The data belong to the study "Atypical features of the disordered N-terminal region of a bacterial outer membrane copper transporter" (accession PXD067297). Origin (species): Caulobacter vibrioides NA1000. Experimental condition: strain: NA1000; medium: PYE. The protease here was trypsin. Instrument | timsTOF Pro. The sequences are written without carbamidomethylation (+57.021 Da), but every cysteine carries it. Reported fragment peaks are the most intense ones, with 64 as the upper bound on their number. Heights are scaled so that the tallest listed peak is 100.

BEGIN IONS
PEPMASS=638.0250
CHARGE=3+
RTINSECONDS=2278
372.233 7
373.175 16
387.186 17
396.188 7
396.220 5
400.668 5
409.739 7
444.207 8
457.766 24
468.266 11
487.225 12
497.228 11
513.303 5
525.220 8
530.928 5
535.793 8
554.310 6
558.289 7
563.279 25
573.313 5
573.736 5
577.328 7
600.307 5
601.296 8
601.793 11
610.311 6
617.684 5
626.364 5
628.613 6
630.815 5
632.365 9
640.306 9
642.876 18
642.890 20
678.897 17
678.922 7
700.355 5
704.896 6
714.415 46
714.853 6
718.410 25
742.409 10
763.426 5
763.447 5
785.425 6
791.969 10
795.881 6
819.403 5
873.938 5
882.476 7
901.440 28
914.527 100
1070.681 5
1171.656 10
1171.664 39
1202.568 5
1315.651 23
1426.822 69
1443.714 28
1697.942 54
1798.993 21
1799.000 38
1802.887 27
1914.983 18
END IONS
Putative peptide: ITDGVAALTGVPVHIVHGR
Estimated confidence: confident
Mods: none
Elemental formula: C85H142N26O24
Calculated monoisotopic mass: 1911.0690 Da
Mass error: -8.3 ppm
Cleavages seen: 10 of 18
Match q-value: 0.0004
Protein's organism: Caulobacter vibrioides
Measured neutral mass: 1911.053 Da
Peptide ends: one end was not made by the enzyme
Order not shown by the fragments: T9-V11, P12-V13, H14-I15, V16-R19
Fragment annotation:
* 468.266 = y4
* 718.410 = y6
* 914.527 = y8
* 457.766 = y8(2+)
* 1171.664 = y11
* 642.876 = y12(2+)
* 1426.822 = y14
* 763.447 = y15(2+)
* 791.969 = y16(2+)
* 1697.942 = y17
* 1798.993 = y18
* 387.186 = b4
* 577.328 = y11-H2O(2+)
* 610.311 = b7-H2O